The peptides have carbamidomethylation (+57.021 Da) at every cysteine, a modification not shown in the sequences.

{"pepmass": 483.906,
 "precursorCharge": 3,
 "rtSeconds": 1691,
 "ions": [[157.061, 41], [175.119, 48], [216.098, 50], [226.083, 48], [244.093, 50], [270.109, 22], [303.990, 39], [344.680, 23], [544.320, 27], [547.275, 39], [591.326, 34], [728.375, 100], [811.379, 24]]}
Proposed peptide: NELPMHHNSSRK (confidence 0.90)
Chemical formula: C59H96N22O19S | Monoisotopic mass: 1448.6943 Da | Intensity explained: 59% | Backbone bonds with an ion: 4 of 11 | From protein: Centromere protein C (CENPC, Q03188) | Taxon: Homo sapiens | Measured neutral mass: 1448.696 Da | Order not fixed by the main ion series: N1-E2, P4-H6, N8-K12
Fragment assignments:
mz,ion
591.326,y(5)
728.375,y(6)
547.275,y(9)^2
244.093,b(2)
226.083,b(2)-H2O
216.098,a(2)

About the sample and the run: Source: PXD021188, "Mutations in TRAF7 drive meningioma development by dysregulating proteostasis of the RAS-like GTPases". The sample was taken from Homo sapiens. Conditions of this sample: material: primary meningeal cells; extract: tryptic digest, total proteome. The peptides come from proteins digested with trypsin. Instrument used: Q Exactive HF.